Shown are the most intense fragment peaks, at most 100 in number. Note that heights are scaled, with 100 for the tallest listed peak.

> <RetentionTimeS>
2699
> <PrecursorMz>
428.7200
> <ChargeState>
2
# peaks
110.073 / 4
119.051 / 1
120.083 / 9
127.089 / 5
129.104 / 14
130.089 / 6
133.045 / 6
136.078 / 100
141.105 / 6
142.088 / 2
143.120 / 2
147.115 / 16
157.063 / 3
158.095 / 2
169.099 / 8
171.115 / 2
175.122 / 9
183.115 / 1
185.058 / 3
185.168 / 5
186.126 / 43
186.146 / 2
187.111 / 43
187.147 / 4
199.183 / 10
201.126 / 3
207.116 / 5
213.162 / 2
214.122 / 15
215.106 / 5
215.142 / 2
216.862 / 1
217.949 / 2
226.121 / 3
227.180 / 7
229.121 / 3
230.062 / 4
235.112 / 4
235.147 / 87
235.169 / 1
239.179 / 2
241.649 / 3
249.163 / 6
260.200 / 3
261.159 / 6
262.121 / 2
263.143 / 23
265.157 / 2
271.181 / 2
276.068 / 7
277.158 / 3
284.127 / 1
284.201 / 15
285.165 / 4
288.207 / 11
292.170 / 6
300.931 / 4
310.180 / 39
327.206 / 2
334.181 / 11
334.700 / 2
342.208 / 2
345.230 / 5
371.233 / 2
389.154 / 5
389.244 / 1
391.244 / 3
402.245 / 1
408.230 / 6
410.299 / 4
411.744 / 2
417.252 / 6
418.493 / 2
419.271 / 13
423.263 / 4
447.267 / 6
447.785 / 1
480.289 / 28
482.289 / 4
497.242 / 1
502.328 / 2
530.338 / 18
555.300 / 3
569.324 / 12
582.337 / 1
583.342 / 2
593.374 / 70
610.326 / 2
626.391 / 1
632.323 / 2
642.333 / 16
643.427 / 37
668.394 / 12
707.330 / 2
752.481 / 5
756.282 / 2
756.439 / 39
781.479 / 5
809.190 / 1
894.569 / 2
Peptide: DVSFFNK [0.90]
Mods: none
Formula: C40H57N9O12
Monoisotopic mass: 855.4127 Da
Explained intensity: 13%
Bonds covered: 5 of 6
Order taken from the database: D1-V2
Matched peaks: 120.083 imm. F, 129.104 y_1-H2O, 130.089 y_1-NH3, 147.115 y_1, 187.111 a_2, 215.106 b_2, 261.159 y_2, 284.127 b_3-H2O, 408.230 y_3, 555.300 y_4, 642.333 y_5
Further peaks fit a co-eluting peptide: NVIIEIR (2+), giving 175.122 y_1, 214.122 b_2, 288.207 y_2, 327.206 b_3, 417.252 y_3, 530.338 y_4, 643.427 y_5

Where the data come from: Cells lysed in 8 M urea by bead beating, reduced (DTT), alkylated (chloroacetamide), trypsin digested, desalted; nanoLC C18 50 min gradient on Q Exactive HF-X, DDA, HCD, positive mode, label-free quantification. The sample: material: bacterial cells; medium: meat simulation medium; time: exponential growth phase. Protease: trypsin. Spectra were acquired by HCD fragmentation; the instrument was Q Exactive HF-X.